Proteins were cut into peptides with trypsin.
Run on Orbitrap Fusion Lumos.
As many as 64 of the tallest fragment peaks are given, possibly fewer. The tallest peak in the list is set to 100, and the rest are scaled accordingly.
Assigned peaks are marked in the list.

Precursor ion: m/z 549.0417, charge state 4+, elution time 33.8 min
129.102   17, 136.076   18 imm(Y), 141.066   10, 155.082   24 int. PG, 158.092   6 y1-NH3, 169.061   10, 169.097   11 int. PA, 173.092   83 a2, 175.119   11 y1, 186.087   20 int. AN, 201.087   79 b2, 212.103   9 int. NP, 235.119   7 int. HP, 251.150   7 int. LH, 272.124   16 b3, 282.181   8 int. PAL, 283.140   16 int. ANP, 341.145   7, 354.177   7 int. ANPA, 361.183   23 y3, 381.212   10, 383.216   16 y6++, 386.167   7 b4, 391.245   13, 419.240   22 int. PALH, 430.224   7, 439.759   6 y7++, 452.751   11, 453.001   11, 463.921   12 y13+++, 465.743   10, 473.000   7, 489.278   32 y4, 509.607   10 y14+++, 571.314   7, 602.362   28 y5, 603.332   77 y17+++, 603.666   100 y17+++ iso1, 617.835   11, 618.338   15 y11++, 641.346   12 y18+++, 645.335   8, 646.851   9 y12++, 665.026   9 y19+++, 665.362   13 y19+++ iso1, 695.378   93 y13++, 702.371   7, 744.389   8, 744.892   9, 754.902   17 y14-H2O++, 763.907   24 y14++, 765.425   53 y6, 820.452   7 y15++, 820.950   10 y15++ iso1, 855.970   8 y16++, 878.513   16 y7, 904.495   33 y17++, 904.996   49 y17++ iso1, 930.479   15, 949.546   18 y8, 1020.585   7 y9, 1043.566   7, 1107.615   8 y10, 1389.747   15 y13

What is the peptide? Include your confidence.
AEANPALHPGQSAAIYLKGER
Match probability: 99%